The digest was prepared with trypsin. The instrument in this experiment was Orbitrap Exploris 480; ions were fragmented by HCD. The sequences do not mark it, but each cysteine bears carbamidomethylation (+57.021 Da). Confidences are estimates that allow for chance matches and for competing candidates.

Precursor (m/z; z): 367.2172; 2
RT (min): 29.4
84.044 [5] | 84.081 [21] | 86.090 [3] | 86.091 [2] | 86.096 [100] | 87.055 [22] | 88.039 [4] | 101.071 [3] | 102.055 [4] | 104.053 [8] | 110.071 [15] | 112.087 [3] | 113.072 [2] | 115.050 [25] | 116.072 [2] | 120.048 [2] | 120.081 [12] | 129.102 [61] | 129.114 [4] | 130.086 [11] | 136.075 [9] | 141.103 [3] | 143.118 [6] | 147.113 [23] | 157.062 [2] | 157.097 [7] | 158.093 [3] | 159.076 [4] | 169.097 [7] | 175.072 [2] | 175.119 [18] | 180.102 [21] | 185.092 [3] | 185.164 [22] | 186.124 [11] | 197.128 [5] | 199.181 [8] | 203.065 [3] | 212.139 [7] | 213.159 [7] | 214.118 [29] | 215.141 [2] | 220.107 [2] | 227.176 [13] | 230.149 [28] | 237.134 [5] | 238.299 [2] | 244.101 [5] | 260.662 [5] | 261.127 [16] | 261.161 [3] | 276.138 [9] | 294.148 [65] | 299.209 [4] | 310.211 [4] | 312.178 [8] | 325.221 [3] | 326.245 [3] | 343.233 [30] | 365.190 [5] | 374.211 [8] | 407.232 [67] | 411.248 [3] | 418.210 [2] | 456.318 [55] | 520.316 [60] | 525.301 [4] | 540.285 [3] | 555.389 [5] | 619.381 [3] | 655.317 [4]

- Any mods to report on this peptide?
  Yes. Modification entry: oxidation on M6.

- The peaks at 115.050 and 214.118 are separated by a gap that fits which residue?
  The gap is 99.068, which matches valine (V), residue mass 99.068.

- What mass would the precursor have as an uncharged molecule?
  A neutral mass of 732.420 Da follows from (m/z − 1.00728) × 2.

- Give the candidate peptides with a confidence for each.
  GGVILM[Oxidation]K, probability 0.99

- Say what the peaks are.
  84.081 is K-NH3 immonium, 86.096 is L/I immonium, 87.055 is a2, 104.053 is M immonium, 115.050 is b2, 129.102 is y1-H2O, 130.086 is y1-NH3, 147.113 is y1, 157.097 is int GV, 185.164 is int VI-CO, 186.124 is a3, 199.181 is int IL-CO, 213.159 is int VI, 214.118 is b3, 227.176 is int IL, 230.149 is y2-CH4SO, 260.662 is y4++, 261.127 is int LM[Oxidation], 276.138 is y2-H2O, 294.148 is y2, 326.245 is int VIL, 343.233 is y3-CH4SO, 374.211 is int ILM[Oxidation], 407.232 is y3, 456.318 is y4-CH4SO, 520.316 is y4, 555.389 is y5-CH4SO, 619.381 is y5

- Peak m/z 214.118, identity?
  Identity of m/z 214.118: b3 - the first 3 residues (GGV), charge 1+.